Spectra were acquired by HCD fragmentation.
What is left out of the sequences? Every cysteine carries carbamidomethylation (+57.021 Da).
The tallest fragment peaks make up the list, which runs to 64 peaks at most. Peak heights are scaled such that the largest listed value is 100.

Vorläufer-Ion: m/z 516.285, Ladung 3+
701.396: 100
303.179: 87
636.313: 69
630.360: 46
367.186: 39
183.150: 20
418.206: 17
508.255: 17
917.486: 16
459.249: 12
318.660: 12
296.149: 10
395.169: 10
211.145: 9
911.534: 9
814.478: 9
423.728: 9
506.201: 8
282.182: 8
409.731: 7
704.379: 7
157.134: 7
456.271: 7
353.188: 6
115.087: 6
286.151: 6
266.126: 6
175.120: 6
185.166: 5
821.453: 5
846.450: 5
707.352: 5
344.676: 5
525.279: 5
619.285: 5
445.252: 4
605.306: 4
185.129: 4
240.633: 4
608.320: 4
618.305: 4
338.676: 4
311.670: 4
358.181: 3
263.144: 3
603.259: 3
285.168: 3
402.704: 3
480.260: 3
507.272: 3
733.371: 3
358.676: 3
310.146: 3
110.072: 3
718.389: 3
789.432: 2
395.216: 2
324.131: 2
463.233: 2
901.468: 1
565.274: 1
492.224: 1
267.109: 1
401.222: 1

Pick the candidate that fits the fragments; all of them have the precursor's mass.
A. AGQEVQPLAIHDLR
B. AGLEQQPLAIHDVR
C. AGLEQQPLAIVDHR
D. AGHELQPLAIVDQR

Choose D, AGHELQPLAIVDQR.

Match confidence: confident, 99%
Fragment matches: 175.120 [y1] | 303.179 [y2] | 418.206 [y3] | 630.360 [y5] | 701.396 [y6] | 814.478 [y7] | 911.534 [y8] | 456.271 [y8++] | 266.126 [b3] | 395.169 [b4] | 508.255 [b5] | 636.313 [b6] | 318.660 [b6++] | 733.371 [b7] | 367.186 [b7++] | 846.450 [b8] | 423.728 [b8++] | 917.486 [b9] | 459.249 [b9++] | 285.168 [y2-H2O] | 286.151 [y2-NH3] | 618.305 [b6-H2O] | 619.285 [b6-NH3] | 310.146 [b6-NH3++] | 358.181 [b7-H2O++] | 358.676 [b7-NH3++] | 507.272 [b10-NH3++] | 480.260 [a5] | 608.320 [a6] | 157.134 [internal LA-CO] | 183.150 [internal PL-CO] | 185.129 [internal LA] | 211.145 [internal PL] | 267.109 [internal HE] | 282.182 [internal PLA] | 324.131 [internal GHE] | 110.072 [imm H]